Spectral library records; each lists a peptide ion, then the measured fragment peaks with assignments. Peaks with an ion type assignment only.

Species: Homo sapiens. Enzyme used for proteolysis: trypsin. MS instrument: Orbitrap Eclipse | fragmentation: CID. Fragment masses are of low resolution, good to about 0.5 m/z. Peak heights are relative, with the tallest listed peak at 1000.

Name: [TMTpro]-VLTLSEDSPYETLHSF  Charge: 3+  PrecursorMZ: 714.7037
390.2 448 y3
391.2 101 y3 M+1
404.2 89 b1
497.4 585 y8^2
503.3 138 y4
517.4 113 b2
532.0 277 y9-H2O^2 or b7^2
540.9 321 y9^2
566.5 103 b8-H2O^2
575.4 1000 b8^2
598.4 93 y10^2
600.4 159 b3-H2O
604.3 523 y5
605.3 117 y5 M+1
615.0 333 b9-H2O^2
618.4 203 b3
624.1 191 b9^2
663.0 113 y11^2
705.6 232 b10^2
731.5 462 b4
732.5 144 b4 M+1
733.3 638 y6
734.3 259 y6 M+1
761.0 182 b11-H2O^2
770.0 350 b11^2
800.5 88 b5-H2O
811.7 227 b12-H2O^2
818.5 182 b5
820.6 393 b12^2
868.2 982 b13-H2O^2
877.1 287 b13^2
945.7 621 b14^2
989.2 248 b15^2
993.5 571 y8
994.5 341 y8 M+1
1062.6 178 b7
1063.7 106 b7 M+1
1080.5 252 y9
1081.5 119 y9 M+1
1149.6 482 b8
1150.6 239 b8 M+1
1195.5 131 y10
1196.6 101 y10 M+1
Assignment confidence: 99%

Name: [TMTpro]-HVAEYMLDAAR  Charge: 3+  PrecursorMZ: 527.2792
306.7 90 b3^2
317.3 42 y3
371.3 229 b4^2
420.4 23 y7^2
432.2 102 y4
433.3 32 y4 M+1
442.3 361 b1
443.3 44 b1 M+1
452.5 1000 b5^2
509.3 124 b6-H2O^2
518.4 162 b6^2
541.3 37 b2
545.3 178 y5
546.3 52 y5 M+1
612.4 23 b3
676.3 127 y6
677.3 48 y6 M+1
741.4 28 b4
839.4 89 y7
840.4 32 y7 M+1
968.5 60 y8
969.4 33 y8 M+1
Assignment confidence: 99%